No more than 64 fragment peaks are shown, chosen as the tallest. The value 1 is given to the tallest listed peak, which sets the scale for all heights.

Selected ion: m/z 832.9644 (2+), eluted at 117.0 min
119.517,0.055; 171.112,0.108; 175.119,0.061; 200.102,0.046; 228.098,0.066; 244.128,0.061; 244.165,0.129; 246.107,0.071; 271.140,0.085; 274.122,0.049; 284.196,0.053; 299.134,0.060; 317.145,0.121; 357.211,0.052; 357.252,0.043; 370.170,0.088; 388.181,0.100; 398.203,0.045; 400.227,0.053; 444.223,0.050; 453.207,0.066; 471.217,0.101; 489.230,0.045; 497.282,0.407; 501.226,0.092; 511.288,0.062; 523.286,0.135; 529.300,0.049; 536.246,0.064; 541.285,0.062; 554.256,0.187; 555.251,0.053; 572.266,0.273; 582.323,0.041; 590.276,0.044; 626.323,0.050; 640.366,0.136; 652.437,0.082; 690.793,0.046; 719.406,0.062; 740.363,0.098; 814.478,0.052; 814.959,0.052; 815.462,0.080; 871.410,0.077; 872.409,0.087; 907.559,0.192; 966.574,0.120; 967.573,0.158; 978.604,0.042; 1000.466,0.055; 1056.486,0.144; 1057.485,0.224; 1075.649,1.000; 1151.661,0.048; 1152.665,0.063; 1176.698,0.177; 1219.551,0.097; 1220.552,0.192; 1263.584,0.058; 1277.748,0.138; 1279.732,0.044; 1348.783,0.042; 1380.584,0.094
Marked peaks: [(244.17, "y2 +PK"), (357.25, "y3 +L"), (652.44, "y6 +PVV"), (907.56, "y9 +PSA"), (978.60, "y10 +A"), (1075.65, "y11 +P"), (1176.70, "y12 +T"), (1277.75, "y13 +T"), (1348.78, "y14 +A"), (246.11, "b3 +SSA"), (317.15, "b4 +A"), (388.18, "b5 +A"), (489.23, "b6 +T"), (590.28, "b7 +T"), (228.10, "b3-H2O"), (299.13, "b4-H2O"), (370.17, "b5-H2O"), (471.22, "b6-H2O"), (572.27, "b7-H2O"), (740.36, "b9-H2O"), (244.13, "int(AAT)")]
Putative peptide: SSAAATTPAPSAPVVLPK
Confidence in the match: 99%
Elemental formula: C74H125N19O24 | Error: -0.1 ppm | Explained intensity: 44% | Backbone bonds with an ion: 10 of 17 | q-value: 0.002 | Measured neutral mass: 1663.914 Da | Peptide ends: one end was not made by the enzyme

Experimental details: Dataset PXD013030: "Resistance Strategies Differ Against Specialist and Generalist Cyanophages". Sample details: organism: Synechococcus; treatment: cyanophage infection. The protease here was trypsin. Instrument: Q Exactive, HCD.